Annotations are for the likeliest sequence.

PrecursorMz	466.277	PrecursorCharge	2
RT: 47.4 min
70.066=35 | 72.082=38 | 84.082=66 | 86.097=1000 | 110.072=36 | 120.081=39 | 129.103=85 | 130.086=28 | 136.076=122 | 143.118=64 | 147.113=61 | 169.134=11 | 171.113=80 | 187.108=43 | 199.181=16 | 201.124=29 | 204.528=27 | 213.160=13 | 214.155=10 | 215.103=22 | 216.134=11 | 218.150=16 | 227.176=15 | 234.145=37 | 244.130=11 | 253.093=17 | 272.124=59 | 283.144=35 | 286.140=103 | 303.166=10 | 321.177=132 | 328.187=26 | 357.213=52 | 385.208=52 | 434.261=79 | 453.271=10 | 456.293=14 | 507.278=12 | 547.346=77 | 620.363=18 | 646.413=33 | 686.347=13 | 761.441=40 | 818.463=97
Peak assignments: imm(V) (72.08); imm(K-NH3) (84.08); imm(L/I) (86.10); y1-H2O (129.10); y1-NH3 (130.09); a2 (143.12); y1 (147.11); b2 (171.11); internal DV-CO (187.11); internal II-CO (199.18); internal IS (201.12); internal VI (213.16); internal DV (215.10); y2-H2O (216.13); internal II (227.18); y2 (234.15); internal GDV (272.12); b3 (286.14); y3-H2O (303.17); y3 (321.18); internal DVI (328.19); a4 (357.21); b4 (385.21); y4 (434.26); y5 (547.35); y6 (646.41); y7 (761.44); y8 (818.46)
ID: LGDVIISSK
Certainty: 99%
Mods: none; Chemical formula: C41H74N10O14; Matched intensity: 85%; Cleavages seen: 8 of 8; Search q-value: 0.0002; Measured neutral mass: 930.539 Da

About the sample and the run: Protease used: trypsin. MS instrument: Q Exactive.